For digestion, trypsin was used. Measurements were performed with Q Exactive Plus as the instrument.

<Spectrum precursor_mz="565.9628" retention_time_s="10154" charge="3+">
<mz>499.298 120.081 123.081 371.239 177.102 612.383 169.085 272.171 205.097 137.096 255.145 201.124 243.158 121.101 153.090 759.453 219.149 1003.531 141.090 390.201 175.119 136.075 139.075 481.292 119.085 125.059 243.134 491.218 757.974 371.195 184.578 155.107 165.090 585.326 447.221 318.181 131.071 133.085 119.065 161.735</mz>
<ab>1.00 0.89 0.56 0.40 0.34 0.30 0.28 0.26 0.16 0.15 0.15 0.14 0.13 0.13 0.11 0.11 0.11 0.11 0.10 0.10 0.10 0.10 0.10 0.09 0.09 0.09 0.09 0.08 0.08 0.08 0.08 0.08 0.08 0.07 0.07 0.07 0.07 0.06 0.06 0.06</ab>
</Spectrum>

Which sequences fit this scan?
GFLEFVEDFIQVPR [99%]

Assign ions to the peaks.
y4 = 499.298; F immonium = 120.081; y3 = 371.239; a2 = 177.102; y5 = 612.383; y2 = 272.171; b2 = 205.097; y2-17 = 255.145; y6 = 759.453; internal FLE = 390.201; y1 = 175.119; internal LE = 243.134; b4 = 447.221; b3 = 318.181

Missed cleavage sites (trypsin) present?
Count: 0.

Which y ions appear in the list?
y1, y2, y3, y4, y5 and y6.